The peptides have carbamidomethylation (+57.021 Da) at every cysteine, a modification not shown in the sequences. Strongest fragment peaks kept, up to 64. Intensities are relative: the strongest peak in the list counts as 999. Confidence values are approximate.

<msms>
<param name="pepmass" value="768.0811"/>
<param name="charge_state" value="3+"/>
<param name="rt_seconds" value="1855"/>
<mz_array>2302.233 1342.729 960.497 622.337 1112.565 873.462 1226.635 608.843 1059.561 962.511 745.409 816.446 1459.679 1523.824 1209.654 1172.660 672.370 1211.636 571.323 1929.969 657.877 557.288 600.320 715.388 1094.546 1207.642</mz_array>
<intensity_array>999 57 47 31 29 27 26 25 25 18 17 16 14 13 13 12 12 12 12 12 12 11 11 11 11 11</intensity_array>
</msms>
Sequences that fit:
#1 RVSIDKDNTTIVSGAGEADIIK [highly likely, 90%]
Modified residues: none
Precursor error: +1.7 ppm
Intensity explained: 90%
Cleavages seen: 8 of 21
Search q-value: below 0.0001
Organism: Flavobacterium johnsoniae
Order taken from the database: R1-D5, K6-T10, G16-D19, I20-K22
Fragment annotation: 2302.233 is precursor | 1342.729 is b12 | 960.497 is y10 | 622.337 is b11 2+ | 1112.565 is b10-H2O | 873.462 is y9 | 1226.635 is b11-NH3 | 1059.561 is y11 | 745.409 is y7 | 816.446 is y8 | 1172.660 is y12 | 571.323 is b5 | 1929.969 is b19 | 557.288 is b10-NH3 2+ | 715.388 is b13 2+

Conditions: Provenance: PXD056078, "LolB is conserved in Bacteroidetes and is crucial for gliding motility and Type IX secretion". The sample comes from Flavobacterium johnsoniae. Proteolysis: trypsin. The experiment used timsTOF Pro as its mass spectrometer.